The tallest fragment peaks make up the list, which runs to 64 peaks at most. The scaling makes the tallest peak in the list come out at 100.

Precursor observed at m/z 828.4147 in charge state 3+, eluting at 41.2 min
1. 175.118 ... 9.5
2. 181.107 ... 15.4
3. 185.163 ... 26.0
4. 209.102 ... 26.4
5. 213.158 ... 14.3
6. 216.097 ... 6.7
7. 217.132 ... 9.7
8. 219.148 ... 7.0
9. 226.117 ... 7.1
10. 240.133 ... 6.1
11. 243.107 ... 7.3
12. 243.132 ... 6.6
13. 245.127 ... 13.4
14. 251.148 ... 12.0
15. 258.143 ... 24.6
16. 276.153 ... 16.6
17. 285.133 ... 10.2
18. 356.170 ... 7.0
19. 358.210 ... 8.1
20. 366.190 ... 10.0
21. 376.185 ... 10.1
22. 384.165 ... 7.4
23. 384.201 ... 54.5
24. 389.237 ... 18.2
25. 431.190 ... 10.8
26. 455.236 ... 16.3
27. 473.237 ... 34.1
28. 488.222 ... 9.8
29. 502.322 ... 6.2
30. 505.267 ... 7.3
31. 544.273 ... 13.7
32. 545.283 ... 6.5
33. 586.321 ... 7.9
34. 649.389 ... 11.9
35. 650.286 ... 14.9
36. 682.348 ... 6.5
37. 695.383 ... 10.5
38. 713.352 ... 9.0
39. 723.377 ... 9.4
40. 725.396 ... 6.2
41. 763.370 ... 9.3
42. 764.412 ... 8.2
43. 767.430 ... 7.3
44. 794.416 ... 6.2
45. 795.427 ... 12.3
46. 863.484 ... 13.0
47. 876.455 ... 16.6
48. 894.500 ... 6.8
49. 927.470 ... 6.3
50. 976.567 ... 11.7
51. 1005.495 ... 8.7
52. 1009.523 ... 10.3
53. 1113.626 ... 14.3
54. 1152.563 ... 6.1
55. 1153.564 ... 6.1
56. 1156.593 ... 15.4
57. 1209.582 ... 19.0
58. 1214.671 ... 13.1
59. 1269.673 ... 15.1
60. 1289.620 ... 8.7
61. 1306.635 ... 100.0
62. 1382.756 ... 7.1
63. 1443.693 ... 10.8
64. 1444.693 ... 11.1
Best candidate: VFHAPFLDIHPGFELLGSW[+15.9949]ER
Conf.: moderate, 70%
Peak identities:
mz,ion
175.118,y(1)
650.286,y(5)
763.370,y(6)
876.455,y(7)
1005.495,y(8)
1152.563,y(9)
1209.582,y(10)
1306.635,y(11)
1443.693,y(12)
384.201,b(3)
455.236,b(4)
927.470,b(8)
488.222,y(3)-H2O
1289.620,y(11)-NH3
366.190,b(3)-H2O
219.148,a(2)
240.133,int(LGS-H2O)
258.143,int(LGS)
356.170,int(FHA)
358.210,int(PFL)
376.185,int(FLD)
431.190,int(PGFE)
473.237,int(PFLD)
544.273,int(PGFEL)
586.321,int(PFLDI)
723.377,int(PFLDIH)
1153.564,y(9) 13C
1444.693,y(12) 13C

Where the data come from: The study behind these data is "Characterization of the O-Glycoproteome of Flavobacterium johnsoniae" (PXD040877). The sample derives from Flavobacterium johnsoniae UW101. Cells fractionated into membrane, soluble and culture fluid; SDS-PAGE, 12 gel bands excised, in-gel trypsin digestion; label-free LC-MS/MS on Orbitrap Fusion Lumos. The sample: strain: UW101; material: soluble fraction; extract: SDS-PAGE gel bands, trypsin digest. Proteins were cut into peptides with trypsin. The spectra were recorded on Orbitrap Fusion Lumos.